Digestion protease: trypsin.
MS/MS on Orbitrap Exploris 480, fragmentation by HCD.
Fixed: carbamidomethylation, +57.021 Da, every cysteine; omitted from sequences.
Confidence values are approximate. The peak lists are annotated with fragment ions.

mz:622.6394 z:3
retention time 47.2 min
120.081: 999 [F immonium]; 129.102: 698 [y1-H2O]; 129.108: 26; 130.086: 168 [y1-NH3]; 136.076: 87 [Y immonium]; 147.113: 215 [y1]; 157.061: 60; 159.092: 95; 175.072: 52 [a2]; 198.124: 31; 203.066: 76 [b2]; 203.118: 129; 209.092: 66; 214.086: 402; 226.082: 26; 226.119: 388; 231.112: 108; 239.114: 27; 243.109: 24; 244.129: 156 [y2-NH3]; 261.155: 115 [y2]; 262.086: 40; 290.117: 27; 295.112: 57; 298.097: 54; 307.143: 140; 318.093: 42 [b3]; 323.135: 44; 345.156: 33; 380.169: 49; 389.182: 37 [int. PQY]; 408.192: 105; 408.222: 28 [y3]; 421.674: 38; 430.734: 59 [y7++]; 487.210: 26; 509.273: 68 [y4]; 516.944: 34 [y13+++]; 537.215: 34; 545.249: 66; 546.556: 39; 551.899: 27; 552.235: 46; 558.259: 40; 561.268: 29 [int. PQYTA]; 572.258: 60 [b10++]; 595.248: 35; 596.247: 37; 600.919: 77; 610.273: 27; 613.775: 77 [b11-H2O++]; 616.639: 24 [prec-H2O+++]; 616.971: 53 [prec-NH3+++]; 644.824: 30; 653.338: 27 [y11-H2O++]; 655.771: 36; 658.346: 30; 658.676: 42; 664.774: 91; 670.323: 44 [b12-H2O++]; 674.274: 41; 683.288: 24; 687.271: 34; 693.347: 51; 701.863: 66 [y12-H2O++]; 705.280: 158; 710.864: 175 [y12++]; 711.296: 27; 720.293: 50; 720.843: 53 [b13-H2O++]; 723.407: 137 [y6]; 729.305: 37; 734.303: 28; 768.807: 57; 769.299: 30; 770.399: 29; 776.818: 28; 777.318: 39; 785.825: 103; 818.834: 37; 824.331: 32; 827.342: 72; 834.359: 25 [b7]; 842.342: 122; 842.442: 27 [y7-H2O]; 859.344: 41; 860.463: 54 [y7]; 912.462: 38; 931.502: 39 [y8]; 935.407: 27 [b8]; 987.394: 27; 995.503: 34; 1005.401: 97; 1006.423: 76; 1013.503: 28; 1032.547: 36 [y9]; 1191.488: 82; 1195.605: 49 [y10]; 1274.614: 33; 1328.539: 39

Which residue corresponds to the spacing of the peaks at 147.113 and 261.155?
Measured gap 114.042 versus residue mass 114.043: a match to asparagine (N).

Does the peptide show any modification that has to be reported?
Negative.

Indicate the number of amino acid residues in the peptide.
Number of residues: 16.

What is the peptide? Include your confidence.
1. SDDKPQYTAHTITFNK, 99%